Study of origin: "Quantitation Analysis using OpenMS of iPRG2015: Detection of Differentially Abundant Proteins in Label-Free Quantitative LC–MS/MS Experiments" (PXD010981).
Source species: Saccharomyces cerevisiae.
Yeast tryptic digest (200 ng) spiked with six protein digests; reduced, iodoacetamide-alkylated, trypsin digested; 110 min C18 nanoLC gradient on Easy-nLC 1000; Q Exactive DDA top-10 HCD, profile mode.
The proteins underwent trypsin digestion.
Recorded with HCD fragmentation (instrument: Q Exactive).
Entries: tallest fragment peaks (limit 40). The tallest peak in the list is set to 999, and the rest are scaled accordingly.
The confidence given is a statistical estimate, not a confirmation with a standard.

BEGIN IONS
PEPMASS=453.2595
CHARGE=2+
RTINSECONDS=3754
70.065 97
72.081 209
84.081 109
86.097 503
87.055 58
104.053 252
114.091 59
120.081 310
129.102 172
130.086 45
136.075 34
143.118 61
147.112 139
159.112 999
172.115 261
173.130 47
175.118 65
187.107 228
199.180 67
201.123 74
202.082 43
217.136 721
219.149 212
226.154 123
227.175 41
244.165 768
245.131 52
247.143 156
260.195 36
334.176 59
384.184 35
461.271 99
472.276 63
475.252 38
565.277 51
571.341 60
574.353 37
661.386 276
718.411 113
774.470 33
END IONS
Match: MISISNLK (0.99)
PTMs: none | Elemental formula: C39H72N10O12S | Precursor mass error: -0.8 ppm | Explained intensity: 37% | Cleavages seen: 6 of 7 | Precursor neutral mass: 904.504 Da | Stretches of unproven order: S5-N6
Peak assignments: 217.136 a2 | 86.097 immonium L/I | 661.386 y6 | 104.053 immonium M | 129.102 y1-H2O | 147.112 y1 | 84.081 immonium K-NH3 | 461.271 y4 | 87.055 immonium N | 245.131 b2 | 130.086 y1-NH3 | 574.353 y5 | 260.195 y2 | 774.470 y7